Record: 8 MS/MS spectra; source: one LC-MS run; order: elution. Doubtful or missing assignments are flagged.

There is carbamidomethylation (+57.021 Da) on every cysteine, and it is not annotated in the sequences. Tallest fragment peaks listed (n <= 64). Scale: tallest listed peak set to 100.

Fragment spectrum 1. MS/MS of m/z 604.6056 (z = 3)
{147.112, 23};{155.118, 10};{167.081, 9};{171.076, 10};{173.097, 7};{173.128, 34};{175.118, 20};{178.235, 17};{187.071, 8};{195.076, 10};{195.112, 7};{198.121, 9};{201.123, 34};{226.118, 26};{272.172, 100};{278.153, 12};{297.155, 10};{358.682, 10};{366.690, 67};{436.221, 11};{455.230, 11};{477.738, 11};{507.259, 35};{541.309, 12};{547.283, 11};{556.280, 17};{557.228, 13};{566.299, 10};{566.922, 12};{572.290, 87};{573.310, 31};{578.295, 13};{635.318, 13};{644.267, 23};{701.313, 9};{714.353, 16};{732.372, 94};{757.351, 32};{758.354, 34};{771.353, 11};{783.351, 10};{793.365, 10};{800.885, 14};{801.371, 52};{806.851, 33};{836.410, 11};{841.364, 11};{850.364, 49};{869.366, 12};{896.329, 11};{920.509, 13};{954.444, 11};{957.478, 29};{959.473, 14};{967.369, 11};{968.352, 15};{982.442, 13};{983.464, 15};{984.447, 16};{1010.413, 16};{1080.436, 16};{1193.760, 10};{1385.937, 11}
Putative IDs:
1. LSSERDS(+79.97)PGAPQAGTMK, probability 85%
2. LSS(+79.97)ERDSPGAPQAGTMK, probability 10%
Chemical formula: C70H119N22O30PS
Intensity explained: 36%
Organism: Mus musculus
Peak assignments under the best match:
| m/z | ion |
|---|---|
| 732.372 | y7+ |
| 366.690 | y7++ |
| 507.259 | y5+ |
| 173.128 | a2+ |
| 201.123 | b2+ |
| 757.351 | b7-H3PO4+ |
| 957.478 | y10+ |
| 226.118 | int. PGA |
| 644.267 | b12-H2O++ |
| 147.112 | y1+ |
| 714.353 | y7-H2O+ |
| 1080.436 | b10+ |
| 635.318 | y6+ |
| 278.153 | y2+ |
| 436.221 | y4+ |
| 297.155 | int. APQ |

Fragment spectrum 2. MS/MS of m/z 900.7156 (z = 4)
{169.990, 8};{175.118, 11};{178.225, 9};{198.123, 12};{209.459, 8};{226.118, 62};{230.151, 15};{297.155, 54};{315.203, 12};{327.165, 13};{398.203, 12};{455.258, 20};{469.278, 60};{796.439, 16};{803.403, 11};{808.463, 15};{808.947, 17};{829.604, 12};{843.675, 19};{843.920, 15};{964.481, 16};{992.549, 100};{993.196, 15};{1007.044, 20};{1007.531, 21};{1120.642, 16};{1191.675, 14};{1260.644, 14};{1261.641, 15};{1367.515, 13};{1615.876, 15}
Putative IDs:
1. TKPQAPGTAKPSQQS(+79.97)PAQTPAQQAKPVAQQPGPAK, probability 65%
2. TKPQAPGTAKPS(+79.97)QQSPAQTPAQQAKPVAQQPGPAK, probability 15%
3. TKPQAPGT(+79.97)AKPSQQSPAQTPAQQAKPVAQQPGPAK, probability 5%
Organism: Mus musculus
Peak assignments under the best match:
| m/z | ion |
|---|---|
| 992.549 | y10+ |
| 226.118 | int. PQ |
| 469.278 | y5+ |
| 297.155 | int. PQA |
| 455.258 | b4+ |
| 1007.044 | y20++ |
| 1120.642 | y11+ |
| 796.439 | y8+ |
| 230.151 | b2+ |
| 1261.641 | y25-H3PO4++ |
| 1615.876 | y16+ |
| 808.463 | y16++ |
| 1191.675 | y12+ |
| 327.165 | int. QTP |
| 198.123 | int. PQ-CO |
| 398.203 | int. PAQT |
| 315.203 | y3+ |

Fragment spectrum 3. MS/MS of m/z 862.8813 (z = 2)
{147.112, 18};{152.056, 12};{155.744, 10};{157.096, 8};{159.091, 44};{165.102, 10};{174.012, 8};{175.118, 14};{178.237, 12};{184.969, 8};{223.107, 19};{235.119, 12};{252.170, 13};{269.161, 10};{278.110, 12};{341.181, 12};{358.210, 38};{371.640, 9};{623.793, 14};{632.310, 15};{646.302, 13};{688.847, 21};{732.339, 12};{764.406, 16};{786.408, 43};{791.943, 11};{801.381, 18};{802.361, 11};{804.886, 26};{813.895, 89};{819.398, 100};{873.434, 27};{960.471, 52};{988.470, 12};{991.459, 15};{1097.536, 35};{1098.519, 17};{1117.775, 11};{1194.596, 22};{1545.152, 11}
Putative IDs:
1. SYIS(+79.97)PHSSPSQTPTR, probability 90%
Chemical formula: C70H110N21O28P
Intensity explained: 39%
Organism: Mus musculus
Peak assignments:
| m/z | ion |
|---|---|
| 813.895 | precursor-H3PO4++ |
| 960.471 | y9+ |
| 786.408 | y7+ |
| 1097.536 | y10+ |
| 873.434 | y8+ |
| 1194.596 | y11+ |
| 688.847 | y13-H3PO4++ |
| 223.107 | a2+ |
| 632.310 | y12-H3PO4++ |
| 175.118 | y1+ |

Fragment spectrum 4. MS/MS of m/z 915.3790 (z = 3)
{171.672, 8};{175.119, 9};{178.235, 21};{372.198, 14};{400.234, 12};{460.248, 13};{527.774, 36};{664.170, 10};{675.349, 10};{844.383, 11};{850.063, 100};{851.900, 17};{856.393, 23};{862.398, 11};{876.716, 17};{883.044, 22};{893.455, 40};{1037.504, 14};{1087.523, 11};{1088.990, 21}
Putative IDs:
1. SQRPS(+79.97)LEEES(+79.97)EEEPGEGGTRPGAR, probability 50%
2. S(+79.97)QRPSLEEES(+79.97)EEEPGEGGTRPGAR, probability 5%
Peak assignments under the best match:
| m/z | ion |
|---|---|
| 527.774 | y11++ |
| 372.198 | b3+ |
| 1037.504 | y11-NH3+ |
| 400.234 | y4+ |
| 175.119 | y1+ |

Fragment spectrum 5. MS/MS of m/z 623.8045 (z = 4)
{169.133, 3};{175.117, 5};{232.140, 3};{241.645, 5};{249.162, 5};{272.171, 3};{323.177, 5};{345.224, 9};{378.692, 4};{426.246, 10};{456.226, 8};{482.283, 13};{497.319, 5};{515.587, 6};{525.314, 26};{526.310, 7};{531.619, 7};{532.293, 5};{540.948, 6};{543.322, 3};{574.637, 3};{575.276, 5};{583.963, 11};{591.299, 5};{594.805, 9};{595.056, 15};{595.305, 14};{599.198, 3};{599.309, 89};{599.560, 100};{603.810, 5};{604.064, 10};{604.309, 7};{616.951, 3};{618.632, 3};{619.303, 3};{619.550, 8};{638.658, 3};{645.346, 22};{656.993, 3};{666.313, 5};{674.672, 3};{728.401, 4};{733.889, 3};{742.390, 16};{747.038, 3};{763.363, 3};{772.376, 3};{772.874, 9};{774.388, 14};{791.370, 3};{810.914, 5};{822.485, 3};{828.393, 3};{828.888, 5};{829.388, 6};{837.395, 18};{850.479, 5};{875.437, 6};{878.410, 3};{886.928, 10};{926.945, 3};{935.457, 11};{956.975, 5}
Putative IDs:
1. RTVS(+79.97)VPVEGRPHGEHEYHLGR, probability 65%
2. RT(+79.97)VSVPVEGRPHGEHEYHLGR, probability 35%
Organism: Mus musculus
Peak assignments under the best match:
| m/z | ion |
|---|---|
| 599.560 | precursor-H3PO4++++ isotope |
| 599.309 | precursor-H3PO4++++ |
| 525.314 | b5-H3PO4+ |
| 645.346 | y5+ |
| 837.395 | y14++ |
| 742.390 | b14-H3PO4++ |
| 774.388 | y6+ |
| 482.283 | y4+ |
| 935.457 | y16++ |
| 886.928 | y15++ |
| 426.246 | b4-H3PO4+ |
| 772.874 | y13++ |
| 345.224 | y3+ |
| 456.226 | y7++ |
| 619.550 | precursor-NH3++++ |
| 515.587 | y13+++ |
| 875.437 | b16-H3PO4++ |
| 829.388 | y14-NH3++ isotope |
| 850.479 | b8-H3PO4+ |
| 828.888 | y14-NH3++ |
| 810.914 | b15-H3PO4++ |
| 956.975 | b17-H3PO4++ |
| 323.177 | y5++ |
| 241.645 | y4++ |
| 666.313 | y11++ |
| 175.117 | y1+ |
| 378.692 | y6-H2O++ |
| 232.140 | y2+ |
| 656.993 | y17+++ |
| 828.393 | y14-H2O++ |
| 926.945 | y16-NH3++ |
| 619.303 | precursor-H2O++++ |
| 791.370 | b14++ |
| 878.410 | y15-NH3++ |

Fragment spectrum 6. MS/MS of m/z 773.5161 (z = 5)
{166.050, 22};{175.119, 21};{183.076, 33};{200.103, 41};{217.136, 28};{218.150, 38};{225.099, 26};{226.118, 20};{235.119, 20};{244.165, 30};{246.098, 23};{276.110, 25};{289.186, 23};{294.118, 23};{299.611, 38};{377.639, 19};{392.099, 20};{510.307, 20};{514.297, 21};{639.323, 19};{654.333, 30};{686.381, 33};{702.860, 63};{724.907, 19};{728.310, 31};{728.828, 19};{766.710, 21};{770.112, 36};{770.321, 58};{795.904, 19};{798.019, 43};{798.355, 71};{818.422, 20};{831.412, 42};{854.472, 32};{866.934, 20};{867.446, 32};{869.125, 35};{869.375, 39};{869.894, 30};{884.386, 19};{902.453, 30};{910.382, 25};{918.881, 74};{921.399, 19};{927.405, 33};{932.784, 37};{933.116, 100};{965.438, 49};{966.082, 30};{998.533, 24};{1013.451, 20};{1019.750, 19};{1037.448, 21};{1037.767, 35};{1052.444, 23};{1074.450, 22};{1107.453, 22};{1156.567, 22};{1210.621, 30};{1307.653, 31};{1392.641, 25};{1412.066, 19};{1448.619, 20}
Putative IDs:
1. HSS(+79.97)PHQSEDEEEPRDGPLGEDSERYDEEEEAAK, probability 55%
Peak assignments:
| m/z | ion |
|---|---|
| 798.355 | y21+++ isotope |
| 798.019 | y21+++ |
| 218.150 | y2+ |
| 770.112 | precursor-NH3^5 |
| 728.310 | y12++ |
| 225.099 | b2+ |
| 289.186 | y3+ |
| 294.118 | b3-H3PO4+ |
| 1037.448 | y27+++ |
| 392.099 | b3+ |
| 377.639 | b6++ |

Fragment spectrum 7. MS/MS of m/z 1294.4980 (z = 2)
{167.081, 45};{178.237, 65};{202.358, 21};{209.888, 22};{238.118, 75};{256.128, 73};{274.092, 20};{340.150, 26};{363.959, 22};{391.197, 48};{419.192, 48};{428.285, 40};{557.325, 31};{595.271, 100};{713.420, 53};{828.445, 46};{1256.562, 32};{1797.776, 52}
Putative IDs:
1. KSVIEGVDEDS(+79.97)DLS(+79.97)DDEPSAYSA, probability 90%
Chemical formula: C100H156N24O52P2
Intensity explained: 64%
Organism: Mus musculus
Peak assignments:
| m/z | ion |
|---|---|
| 595.271 | y6+ |
| 238.118 | int. PSA-H2O |
| 256.128 | int. PSA |
| 713.420 | b7+ |
| 419.192 | int. PSAY |
| 828.445 | b8+ |
| 428.285 | b4+ |
| 1256.562 | b12-H3PO4+ |
| 557.325 | b5+ |
| 340.150 | y3+ |

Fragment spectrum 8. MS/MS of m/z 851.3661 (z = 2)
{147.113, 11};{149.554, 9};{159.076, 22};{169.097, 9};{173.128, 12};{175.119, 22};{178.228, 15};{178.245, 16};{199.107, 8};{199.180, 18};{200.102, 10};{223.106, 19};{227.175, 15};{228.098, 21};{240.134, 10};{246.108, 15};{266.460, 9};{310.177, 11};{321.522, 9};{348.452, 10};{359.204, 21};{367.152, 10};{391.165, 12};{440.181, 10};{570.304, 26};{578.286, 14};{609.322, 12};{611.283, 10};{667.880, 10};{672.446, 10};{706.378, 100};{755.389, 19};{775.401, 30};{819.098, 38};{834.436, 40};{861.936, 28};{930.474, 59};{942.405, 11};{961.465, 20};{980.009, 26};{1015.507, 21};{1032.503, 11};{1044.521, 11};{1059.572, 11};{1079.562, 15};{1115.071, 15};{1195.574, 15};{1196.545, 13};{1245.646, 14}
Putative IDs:
1. SASYYAWS(+79.97)PPTTYK, probability 99%
Chemical formula: C77H105N16O26P
Intensity explained: 31%
Organism: Mus musculus
Peak assignments:
| m/z | ion |
|---|---|
| 706.378 | y6+ |
| 775.401 | y7-H3PO4+ |
| 159.076 | b2+ |
| 228.098 | b3-H2O+ |
| 961.465 | y8-H3PO4+ |
| 246.108 | b3+ |
| 1195.574 | y10-H3PO4+ |
| 391.165 | b4-H2O+ |
| 609.322 | y5+ |
| 1032.503 | y9-H3PO4+ |
| 147.113 | y1+ |
| 310.177 | y2+ |

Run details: Origin (species): Mus musculus. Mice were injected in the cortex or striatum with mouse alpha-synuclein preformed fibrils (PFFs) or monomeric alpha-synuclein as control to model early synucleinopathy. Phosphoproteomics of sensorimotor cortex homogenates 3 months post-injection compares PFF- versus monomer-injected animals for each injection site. Sample conditions: strain: C57; material: sensorimotor cortex homogenate; treatment: alpha-synuclein preformed fibrils; time: 3 months post-injection; extract: phosphopeptide enrichment (PolyMAC). The protease here was trypsin. The instrument was Orbitrap Fusion Lumos, and the fragmentation method was HCD.